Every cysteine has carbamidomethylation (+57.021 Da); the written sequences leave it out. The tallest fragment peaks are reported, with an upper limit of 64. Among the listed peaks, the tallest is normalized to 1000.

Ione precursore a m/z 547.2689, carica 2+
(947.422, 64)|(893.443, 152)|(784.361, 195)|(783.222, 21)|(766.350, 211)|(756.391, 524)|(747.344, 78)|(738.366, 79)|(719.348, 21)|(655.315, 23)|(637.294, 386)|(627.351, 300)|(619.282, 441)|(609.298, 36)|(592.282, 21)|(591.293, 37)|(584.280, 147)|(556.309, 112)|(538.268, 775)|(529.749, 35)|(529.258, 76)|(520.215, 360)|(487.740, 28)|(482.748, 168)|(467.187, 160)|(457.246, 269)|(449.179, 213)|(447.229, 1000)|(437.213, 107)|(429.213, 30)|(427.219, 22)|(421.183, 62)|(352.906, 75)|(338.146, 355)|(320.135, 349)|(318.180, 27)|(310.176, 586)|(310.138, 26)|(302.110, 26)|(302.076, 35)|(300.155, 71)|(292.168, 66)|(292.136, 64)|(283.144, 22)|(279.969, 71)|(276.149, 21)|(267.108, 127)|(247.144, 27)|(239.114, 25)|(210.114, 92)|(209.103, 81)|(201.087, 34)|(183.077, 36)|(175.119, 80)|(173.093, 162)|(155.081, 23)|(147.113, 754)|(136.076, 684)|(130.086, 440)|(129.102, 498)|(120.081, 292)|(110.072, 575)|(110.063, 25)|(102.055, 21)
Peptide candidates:
1) EAHEAVFYK	near certain, 99%
Mods: none
Molecular formula: C51H72N12O15
Calculated monoisotopic mass: 1092.5240 Da
Cleavages seen: 8 of 8
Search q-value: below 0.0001
Measured neutral mass: 1092.523 Da
Ion assignments: 447.229 -> y7^2, 538.268 -> prec-18^2, 147.113 -> y1, 136.076 -> imm Y, 310.176 -> y2, 110.072 -> imm H, 756.391 -> y6, 129.102 -> y1-18, 619.282 -> b6-18, 130.086 -> y1-17, 637.294 -> b6, 520.215 -> b5-18, 338.146 -> b3, 320.135 -> b3-18, 627.351 -> y5, 120.081 -> imm F, 457.246 -> y3, 449.179 -> b4-18, 766.350 -> b7-18, 784.361 -> b7, 482.748 -> y8^2, 173.093 -> a2, 467.187 -> b4, 893.443 -> y7, 267.108 -> internal HE, 556.309 -> y4, 437.213 -> internal HEAV, 209.103 -> internal AH, 300.155 -> internal EAV, 947.422 -> b8, 609.298 -> a6, 183.077 -> b2-18, 201.087 -> b2, 318.180 -> internal AVF, 247.144 -> internal VF, 239.114 -> internal HE-28, 102.055 -> a1

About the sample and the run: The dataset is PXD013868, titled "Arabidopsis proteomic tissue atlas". The sample material stems from Arabidopsis thaliana. Conditions of this sample: strain: Columbia-0; genotype: wild type. Digestion enzyme: trypsin. The instrument in this experiment was Q Exactive HF; ions were fragmented by HCD.